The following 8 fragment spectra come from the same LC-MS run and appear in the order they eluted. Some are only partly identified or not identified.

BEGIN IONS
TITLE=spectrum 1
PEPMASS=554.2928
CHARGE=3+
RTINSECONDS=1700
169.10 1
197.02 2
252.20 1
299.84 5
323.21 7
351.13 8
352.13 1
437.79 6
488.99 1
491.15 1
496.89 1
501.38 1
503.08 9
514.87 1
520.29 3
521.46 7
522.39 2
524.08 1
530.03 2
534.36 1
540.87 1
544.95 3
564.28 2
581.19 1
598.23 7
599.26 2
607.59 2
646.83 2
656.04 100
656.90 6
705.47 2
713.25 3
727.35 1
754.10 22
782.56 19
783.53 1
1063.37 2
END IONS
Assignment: PGPVPSSPSQEPPTKR (confidence 0.99)
Modified residues: none
Molecular formula: C72H117N21O24
Theoretical neutral mass: 1659.8580 Da
Error: -0.9 ppm
Matched intensity: 77%
Protein: UBX domain-containing protein 1 (Ubxn1, Q922Y1)
Residues: 194-209
Residues whose order the peaks leave open: P5-S7, P8-E11, P12-R16
Fragment ions: 299.84 y5^2; 520.29 y9^2; 656.04 y12^2; 437.79 y12^3; 705.47 y13^2; 754.10 y14^2; 503.08 y14^3; 782.56 y15^2; 351.13 b4; 646.83 y12-H2O^2; 323.21 a4; 352.13 b4 iso1

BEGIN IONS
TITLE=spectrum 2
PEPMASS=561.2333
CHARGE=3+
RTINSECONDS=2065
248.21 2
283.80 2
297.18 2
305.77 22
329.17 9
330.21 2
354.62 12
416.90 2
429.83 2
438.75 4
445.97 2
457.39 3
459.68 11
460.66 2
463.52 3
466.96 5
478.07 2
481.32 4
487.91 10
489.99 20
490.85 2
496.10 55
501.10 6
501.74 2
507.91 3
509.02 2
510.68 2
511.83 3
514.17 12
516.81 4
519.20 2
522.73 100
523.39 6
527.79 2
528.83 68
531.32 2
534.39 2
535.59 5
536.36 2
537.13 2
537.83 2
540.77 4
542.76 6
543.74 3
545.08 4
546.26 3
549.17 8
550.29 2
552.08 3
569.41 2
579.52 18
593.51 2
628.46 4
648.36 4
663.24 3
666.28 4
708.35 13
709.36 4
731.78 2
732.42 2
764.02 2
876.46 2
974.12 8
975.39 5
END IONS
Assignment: RRIS(+79.97)DPLTS(+79.97)S(+79.97)PGR (confidence 0.45); else RRIS(+79.97)DPLT(+79.97)SS(+79.97)PGR (confidence 0.35); else RRIS(+79.97)DPLT(+79.97)S(+79.97)SPGR (confidence 0.10)
Positional isomers that this scan does not fully resolve.
Protein: DNA replication licensing factor MCM2 (Mcm2, P97310)
Residues: 18-30
Fragment ions for the first candidate: 329.17 y3; 496.10 y4; 663.24 y5; 974.12 y8; 487.91 y8^2; 708.35 b5; 459.68 b7^2; 666.28 y6-H3PO4; 438.75 y8-H3PO4^2; 579.52 y10-H3PO4^2; 248.21 b4-H3PO4^2; 305.77 b5-H3PO4^2; 628.46 b10-H3PO4^2; 354.62 b5^2 or b6-H3PO4^2; 528.83 prec-H3PO4^3; 709.36 b5 iso1

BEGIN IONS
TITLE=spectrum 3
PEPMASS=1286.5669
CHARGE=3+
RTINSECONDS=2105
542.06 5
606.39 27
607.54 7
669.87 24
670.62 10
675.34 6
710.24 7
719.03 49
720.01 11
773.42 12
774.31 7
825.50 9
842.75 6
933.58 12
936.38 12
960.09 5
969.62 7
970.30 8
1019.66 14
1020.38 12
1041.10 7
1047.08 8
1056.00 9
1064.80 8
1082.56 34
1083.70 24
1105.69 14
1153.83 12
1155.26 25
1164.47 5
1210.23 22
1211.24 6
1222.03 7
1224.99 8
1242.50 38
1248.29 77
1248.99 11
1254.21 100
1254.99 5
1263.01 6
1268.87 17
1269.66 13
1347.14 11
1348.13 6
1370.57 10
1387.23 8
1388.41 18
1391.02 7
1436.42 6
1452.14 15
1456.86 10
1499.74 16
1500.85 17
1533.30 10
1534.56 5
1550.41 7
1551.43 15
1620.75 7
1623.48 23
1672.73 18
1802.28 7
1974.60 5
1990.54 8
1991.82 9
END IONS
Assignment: EGTNLSQESMSEEQPTATASENVPEQPPDS(+79.97)PPHKK at M+1 (confidence 0.75); else EGTN(+0.98)LSQESMSEEQPTATASENVPEQPPDS(+79.97)PPHKK (confidence 0.10); else something unlisted (confidence 0.15)
The extra dalton could be deamidation or an isotope peak.
Protein: PWWP domain-containing DNA repair factor 3B (Pwwp3b, Q4VA55)
Residues: 99-133
Fragment ions for the first candidate: 606.39 y5; 773.42 y6; 1082.56 y9; 542.06 y9^2; 670.62 y11^2; 719.03 y12^2; 825.50 y14^2; 933.58 y16^2; 1019.66 y18^2; 1105.69 y20^2; 1153.83 y21^2; 1347.14 y24^2; 1391.02 y25^2; 1499.74 y27^2; 1164.47 b11; 1550.41 b14; 1991.82 b19; 1388.41 b26^2; 675.34 y6-H3PO4; 669.87 y12-H3PO4^2; 960.09 y17-H2O^2; 607.54 y5 iso1; 774.31 y6 iso1; 1083.70 y9 iso1

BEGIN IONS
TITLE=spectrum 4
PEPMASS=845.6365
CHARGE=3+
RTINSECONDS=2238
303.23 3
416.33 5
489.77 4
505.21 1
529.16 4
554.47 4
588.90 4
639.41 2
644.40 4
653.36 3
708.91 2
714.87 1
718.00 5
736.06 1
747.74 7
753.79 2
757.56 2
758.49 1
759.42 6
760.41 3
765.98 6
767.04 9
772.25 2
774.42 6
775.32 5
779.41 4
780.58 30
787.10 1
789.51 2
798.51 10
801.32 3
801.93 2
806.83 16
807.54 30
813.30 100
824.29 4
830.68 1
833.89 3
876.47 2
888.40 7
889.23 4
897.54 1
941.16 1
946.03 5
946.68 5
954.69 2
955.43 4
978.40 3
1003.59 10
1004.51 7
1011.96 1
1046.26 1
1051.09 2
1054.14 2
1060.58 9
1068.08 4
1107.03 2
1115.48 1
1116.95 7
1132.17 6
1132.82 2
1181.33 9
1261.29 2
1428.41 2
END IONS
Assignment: RRTS(+79.97)S(+79.97)DDES(+79.97)EEDEDDLLQR (confidence 0.55); else RRT(+79.97)S(+79.97)SDDES(+79.97)EEDEDDLLQR (confidence 0.20); else RRT(+79.97)SS(+79.97)DDES(+79.97)EEDEDDLLQR (confidence 0.20)
Positional isomers that this scan does not fully resolve.
Protein: U3 small nucleolar RNA-associated protein 18 homolog (Utp18, Q5SSI6)
Residues: 198-216
Fragment ions for the first candidate: 303.23 y2; 416.33 y3; 529.16 y4; 644.40 y5; 759.42 y6; 888.40 y7; 1003.59 y8; 1428.41 y11; 779.41 y12^2; 978.40 b7; 489.77 b7^2; 554.47 b8^2; 767.04 b11^2; 824.29 b12^2; 1060.58 b16^2; 1116.95 b17^2; 588.90 b9-H3PO4^2; 653.36 b10-H3PO4^2; 718.00 b11-H3PO4^2; 1068.08 b17-H3PO4^2; 1132.17 b18-H3PO4^2; 813.30 prec-H3PO4^3; 760.41 y6 iso1; 889.23 y7 iso1; 1004.51 y8 iso1

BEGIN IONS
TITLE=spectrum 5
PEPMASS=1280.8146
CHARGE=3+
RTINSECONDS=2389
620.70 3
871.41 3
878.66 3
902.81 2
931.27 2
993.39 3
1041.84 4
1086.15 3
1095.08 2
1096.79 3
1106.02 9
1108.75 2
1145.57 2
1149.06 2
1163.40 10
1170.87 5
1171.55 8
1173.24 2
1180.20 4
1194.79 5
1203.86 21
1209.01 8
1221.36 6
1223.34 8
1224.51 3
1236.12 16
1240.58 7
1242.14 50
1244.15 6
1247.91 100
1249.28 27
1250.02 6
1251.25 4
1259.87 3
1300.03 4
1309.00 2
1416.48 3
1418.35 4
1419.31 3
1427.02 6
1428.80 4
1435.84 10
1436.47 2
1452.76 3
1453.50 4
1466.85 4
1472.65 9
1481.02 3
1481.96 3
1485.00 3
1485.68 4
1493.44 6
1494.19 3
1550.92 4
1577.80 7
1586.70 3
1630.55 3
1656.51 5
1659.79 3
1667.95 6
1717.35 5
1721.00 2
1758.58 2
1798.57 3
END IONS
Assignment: DDAGAGT(+79.97)ADDEEDGDDEKEEKDNDDDDEENVFLK at M+1 (confidence 0.99)
Modified residues: phosphorylation on T7
Molecular formula: C148H220N39O79P
Theoretical neutral mass: 3838.4134 Da
Matched intensity: 61%
Protein: Acrosomal protein KIAA1210 (Kiaa1210, E9Q0C6)
Residues: 543-576
Residues whose order the peaks leave open: A3-T7, A8-D10, E11-D13, G14-D15, K18-D22, N23-D24, D27-K34
Fragment ions: 993.39 y8; 1452.76 y12; 1106.02 y18^2; 1163.40 y19^2; 1249.28 y21^2; 1435.84 y24^2; 1586.70 y27^2; 1203.86 y32^3; 1242.14 y33^3; 1758.58 b17; 1309.00 b24^2; 1171.55 y32-H3PO4^3; 1236.12 y33-H2O^3; 1416.48 b15-H3PO4; 1145.57 b22-H3PO4^2; 1259.87 b24-H3PO4^2; 1472.65 b27-H2O^2; 1247.91 prec-H3PO4^3

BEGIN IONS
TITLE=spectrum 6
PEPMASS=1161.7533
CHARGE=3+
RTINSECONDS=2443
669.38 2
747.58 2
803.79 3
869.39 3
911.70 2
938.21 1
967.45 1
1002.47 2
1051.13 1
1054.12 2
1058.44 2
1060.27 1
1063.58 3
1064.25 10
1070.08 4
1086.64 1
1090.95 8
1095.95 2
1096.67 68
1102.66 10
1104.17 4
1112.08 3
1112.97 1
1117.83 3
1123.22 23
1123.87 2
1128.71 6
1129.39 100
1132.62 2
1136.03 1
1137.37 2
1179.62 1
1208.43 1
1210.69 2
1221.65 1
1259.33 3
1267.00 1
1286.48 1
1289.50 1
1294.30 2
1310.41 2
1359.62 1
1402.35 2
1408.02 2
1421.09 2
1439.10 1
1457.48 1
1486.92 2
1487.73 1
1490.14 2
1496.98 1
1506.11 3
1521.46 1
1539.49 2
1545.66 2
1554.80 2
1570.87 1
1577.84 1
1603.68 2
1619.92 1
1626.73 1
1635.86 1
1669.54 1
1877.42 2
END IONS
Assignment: GRES(+79.97)DEDTEDAS(+79.97)ET(+79.97)DLAKHDEEDYVEMK (confidence 0.60); else GRES(+79.97)DEDT(+79.97)EDAS(+79.97)ETDLAKHDEEDYVEMK (confidence 0.15); else GRESDEDT(+79.97)EDAS(+79.97)ET(+79.97)DLAKHDEEDYVEMK (confidence 0.10); else GRES(+79.97)DEDT(+79.97)EDASET(+79.97)DLAKHDEEDYVEMK (confidence 0.05)
Positional isomers that this scan does not fully resolve.
Protein: Sin3 histone deacetylase corepressor complex component SDS3 (Suds3, Q8BR65)
Residues: 42-69
Fragment ions for the first candidate: 803.79 y13^2; 869.39 b7; 1539.49 b25^2; 1603.68 b26^2; 1259.33 y21-H3PO4^2; 1554.80 b26-H3PO4^2; 1129.39 prec-H3PO4^3

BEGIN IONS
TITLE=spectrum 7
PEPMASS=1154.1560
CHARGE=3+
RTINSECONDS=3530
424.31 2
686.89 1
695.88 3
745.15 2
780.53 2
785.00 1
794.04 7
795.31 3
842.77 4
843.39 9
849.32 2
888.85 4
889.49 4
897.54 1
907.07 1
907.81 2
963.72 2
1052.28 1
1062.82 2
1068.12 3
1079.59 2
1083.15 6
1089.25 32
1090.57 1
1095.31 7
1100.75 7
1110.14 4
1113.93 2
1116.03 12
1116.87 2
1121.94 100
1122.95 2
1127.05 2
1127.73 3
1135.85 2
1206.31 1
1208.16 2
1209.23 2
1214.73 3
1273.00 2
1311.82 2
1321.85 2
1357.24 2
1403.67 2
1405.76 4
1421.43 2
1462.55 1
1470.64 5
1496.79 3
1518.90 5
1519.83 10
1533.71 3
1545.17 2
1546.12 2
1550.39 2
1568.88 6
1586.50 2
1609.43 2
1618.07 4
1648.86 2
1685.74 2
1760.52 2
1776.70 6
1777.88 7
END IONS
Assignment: KVPVPEGLDLDAWINEPPS(+79.97)DS(+79.97)ES(+79.97)EDEKPK (confidence 0.90)
Modified residues: phosphorylation on S19, phosphorylation on S21 and phosphorylation on S23
Molecular formula: C141H221N34O61P3
Theoretical neutral mass: 3459.4449 Da
Error: +0.4 ppm
Matched intensity: 39%
Protein: AP-3 complex subunit delta-1 (Ap3d1, O54774)
Residues: 614-642
Residues whose order the peaks leave open: K1-A12, W13-I14, N15-E16, P17-K29
Fragment ions: 1113.93 y17^2; 1533.71 b14; 888.85 b16^2; 1100.75 y18-H3PO4^2; 1214.73 y20-H3PO4^2; 1421.43 y24-H3PO4^2; 1618.07 y28-H3PO4^2; 1403.67 b13-NH3; 1648.86 b28-H2O^2; 1121.94 prec-H3PO4^3

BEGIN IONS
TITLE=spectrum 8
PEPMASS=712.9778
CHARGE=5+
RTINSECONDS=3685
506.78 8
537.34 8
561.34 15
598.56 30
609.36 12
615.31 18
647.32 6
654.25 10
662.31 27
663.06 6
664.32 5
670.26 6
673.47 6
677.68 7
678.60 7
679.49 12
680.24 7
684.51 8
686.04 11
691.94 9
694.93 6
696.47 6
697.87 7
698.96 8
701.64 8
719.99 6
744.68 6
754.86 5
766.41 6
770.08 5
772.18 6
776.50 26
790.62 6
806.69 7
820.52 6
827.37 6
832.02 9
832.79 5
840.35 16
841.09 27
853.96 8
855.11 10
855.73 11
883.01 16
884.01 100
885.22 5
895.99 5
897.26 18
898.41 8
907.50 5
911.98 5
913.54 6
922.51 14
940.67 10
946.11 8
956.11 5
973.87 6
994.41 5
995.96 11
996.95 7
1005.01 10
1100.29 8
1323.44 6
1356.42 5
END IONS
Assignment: AAMEALVVEVSKQPNIISQLDPVNEHMLNTIR at M+1 (confidence 0.90)
Modified residues: none
Molecular formula: C154H259N43O49S2
Theoretical neutral mass: 3558.8538 Da
Matched intensity: 36%
Protein: ATP-dependent RNA helicase A (Dhx9, O70133)
Residues: 1106-1137
Residues whose order the peaks leave open: A1-E9, V10-K12, Q13-I16, S18-Q19, P22-R32
Fragment ions: 662.31 y11^2; 719.99 y12^2; 776.50 y13^2; 884.01 y15^2; 940.67 y16^2; 883.01 y23^3; 615.31 b12^2; 841.09 b16^2; 1005.01 b19^2; 832.02 b16-H2O^2

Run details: Sample organism: Mus musculus. Sample details: run type: fraction series; material: testis; extract: phosphopeptides, SCX-IMAC enrichment; fraction: 11. Proteolysis: trypsin. Acquisition: CID on LTQ Orbitrap. Expect fragment mass errors of up to 0.5 m/z.